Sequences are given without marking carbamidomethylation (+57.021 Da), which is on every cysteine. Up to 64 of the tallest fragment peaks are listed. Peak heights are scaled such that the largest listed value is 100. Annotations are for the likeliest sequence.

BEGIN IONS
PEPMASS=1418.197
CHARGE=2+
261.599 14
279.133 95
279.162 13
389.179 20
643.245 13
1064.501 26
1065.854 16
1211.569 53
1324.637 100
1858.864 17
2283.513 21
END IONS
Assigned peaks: 279.133 = y2, 389.179 = y3-18, 1064.501 = b10, 1211.569 = b11, 1324.637 = b12
Call: VVQELDHGGEFIPVTSLQSSTGFQPY
Assignment confidence: weak, 60%
Runners-up: -
Measured neutral mass: 2834.379 Da

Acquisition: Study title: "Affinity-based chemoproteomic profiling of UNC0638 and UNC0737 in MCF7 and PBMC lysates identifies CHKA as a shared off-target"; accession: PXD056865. Sample: Homo sapiens. Sample details: strain: peripheral blood mononuclear cells; material: whole cell lysate; extract: affinity pull-down on immobilised UNC0965 (biotinylated UNC0638). Proteolytic enzyme: trypsin. Measured on Q Exactive. Processing: isotope clusters collapsed and converted to charge 1; other peaks left as measured.